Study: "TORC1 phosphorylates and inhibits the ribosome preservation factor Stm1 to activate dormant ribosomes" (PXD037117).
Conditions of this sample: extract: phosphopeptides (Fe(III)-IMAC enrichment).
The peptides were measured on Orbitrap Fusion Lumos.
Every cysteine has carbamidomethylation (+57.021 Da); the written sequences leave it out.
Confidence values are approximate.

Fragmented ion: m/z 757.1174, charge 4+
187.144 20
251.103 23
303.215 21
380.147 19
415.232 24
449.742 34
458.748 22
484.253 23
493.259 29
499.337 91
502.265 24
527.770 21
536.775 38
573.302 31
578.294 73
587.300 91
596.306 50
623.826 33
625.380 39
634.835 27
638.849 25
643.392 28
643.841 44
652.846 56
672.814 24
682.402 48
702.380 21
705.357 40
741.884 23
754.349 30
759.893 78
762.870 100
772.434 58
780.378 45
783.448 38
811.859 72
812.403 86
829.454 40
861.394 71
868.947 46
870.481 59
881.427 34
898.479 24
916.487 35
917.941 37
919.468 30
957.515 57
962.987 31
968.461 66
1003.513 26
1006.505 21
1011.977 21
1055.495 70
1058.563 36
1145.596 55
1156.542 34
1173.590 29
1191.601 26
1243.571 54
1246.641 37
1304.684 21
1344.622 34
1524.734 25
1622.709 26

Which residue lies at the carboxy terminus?
Lysine [K].

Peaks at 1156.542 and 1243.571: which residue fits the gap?
The gap comes to 87.029. The residue that fits is serine (S), residue mass 87.032.

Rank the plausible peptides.
RKVTGTEGSSSTLVDYTSTSSTGGS[Phospho]PVRK
Conf.: very high, 99%

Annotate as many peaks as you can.
303.215 → y2
380.147 → DYT internal
415.232 → b8++
449.742 → b9-H2O++
458.748 → b9++
493.259 → b10-H2O++
499.337 → y4
502.265 → b10++
536.775 → b11-H2O++
573.302 → y12-H3PO4++
587.300 → b12-H2O++
596.306 → b12++
623.826 → y13-H3PO4++
625.380 → b6-H2O
643.392 → b6
643.841 → b13-H2O++
652.846 → b13++
672.814 → y13++
682.402 → y7-H3PO4
702.380 → b14++
754.349 → y14++
759.893 → b15++
762.870 → y15-H3PO4++
772.434 → b7
780.378 → y7
783.448 → y8-H3PO4
811.859 → y15++
829.454 → b8
861.394 → y16++
868.947 → y17-H3PO4++
870.481 → y9-H3PO4
881.427 → y8
898.479 → b9-H2O
916.487 → b9
917.941 → y17++
919.468 → y18-H3PO4++
957.515 → y10-H3PO4
962.987 → y19-H3PO4++
968.461 → y9
1003.513 → b10
1006.505 → y20-H3PO4++
1011.977 → y19++
1055.495 → y10
1058.563 → y11-H3PO4
1145.596 → y12-H3PO4
1156.542 → y11
1173.590 → b12-H2O
1191.601 → b12
1243.571 → y12
1246.641 → y13-H3PO4
1304.684 → b13
1344.622 → y13
1524.734 → y15-H3PO4
1622.709 → y15

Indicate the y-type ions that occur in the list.
y2, y4, y7, y8, y9, y10, y11, y12, y13, y14, y15, y16, y17 and y19.

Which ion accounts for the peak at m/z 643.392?
The annotation at m/z 643.392 is b6, which stands for the first 6 residues (RKVTGT), charge 1+.